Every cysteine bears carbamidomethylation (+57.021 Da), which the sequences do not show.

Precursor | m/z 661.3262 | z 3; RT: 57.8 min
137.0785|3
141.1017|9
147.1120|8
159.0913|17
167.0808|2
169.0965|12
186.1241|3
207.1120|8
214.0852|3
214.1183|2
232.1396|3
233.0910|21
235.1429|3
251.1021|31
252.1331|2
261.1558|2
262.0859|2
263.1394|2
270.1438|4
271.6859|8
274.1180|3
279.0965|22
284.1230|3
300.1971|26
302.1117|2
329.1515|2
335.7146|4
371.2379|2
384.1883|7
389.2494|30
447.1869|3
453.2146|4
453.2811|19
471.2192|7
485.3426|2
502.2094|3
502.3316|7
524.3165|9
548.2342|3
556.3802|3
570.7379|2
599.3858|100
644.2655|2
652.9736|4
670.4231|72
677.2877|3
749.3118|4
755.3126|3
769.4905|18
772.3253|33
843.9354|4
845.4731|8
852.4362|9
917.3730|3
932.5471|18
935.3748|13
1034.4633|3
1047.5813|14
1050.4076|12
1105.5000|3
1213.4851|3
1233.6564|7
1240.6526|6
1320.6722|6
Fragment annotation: 147.1120 = y1 +K, 389.2494 = y2 +K[+114.0429], 502.3316 = y3 +L, 599.3858 = y4 +P, 300.1971 = y4²⁺, 670.4231 = y5 +A, 335.7146 = y5²⁺, 769.4905 = y6 +V, 932.5471 = y7 +Y, 1047.5813 = y8 +D, 1233.6564 = y9 +W, 1320.6722 = y10 +S, 852.4362 = y14²⁺, 279.0965 = b2 +YD, 447.1869 = b4 +PA, 548.2342 = b5 +T, 749.3118 = b7 +NS, 935.3748 = b8 +W, 1050.4076 = b9 +D, 1213.4851 = b10 +Y, 371.2379 = y2-H2O, 843.9354 = y14-NH3²⁺, 644.2655 = b6-H2O, 917.3730 = b8-H2O, 251.1021 = a2, 141.1017 = PA-CO internal, 169.0965 = PA internal, 235.1429 = YV-CO internal, 252.1331 = PAT-H2O internal, 263.1394 = YV internal, 270.1438 = PAT internal, 274.1180 = SW internal, 284.1230 = DPA internal, 302.1117 = WD internal, 384.1883 = PATN internal, 453.2811 = PLK[+114.0429] internal, 471.2192 = PATNS internal, 524.3165 = APLK[+114.0429] internal, 159.0913 = W immonium
Sequence: YDPATNSWDYVAPLK[+114.0429]K
Est. probability: 0.99
Modifications: a diglycine remnant of ubiquitin on K15
Intensity explained: 80%
Backbone bonds with an ion: 13 of 15
Precursor neutral mass: 1980.957 Da

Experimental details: The sample analysed here came from Mus musculus. The study profiles protein ubiquitination in mouse macrophages polarized by different stimuli. Macrophages treated with PBS (control), LPS (pro-inflammatory) or IL-4 (alternative stimulation) were subjected to ubiquitin-remnant (K-ε-GG) peptide enrichment and label-free LC-MS/MS, one run per condition. Experimental condition: material: macrophages; treatment: interleukin-4; extract: K-ε-GG ubiquitin remnant peptide enrichment. The proteins underwent trypsin digestion. Instrument: Q Exactive; fragmentation: HCD.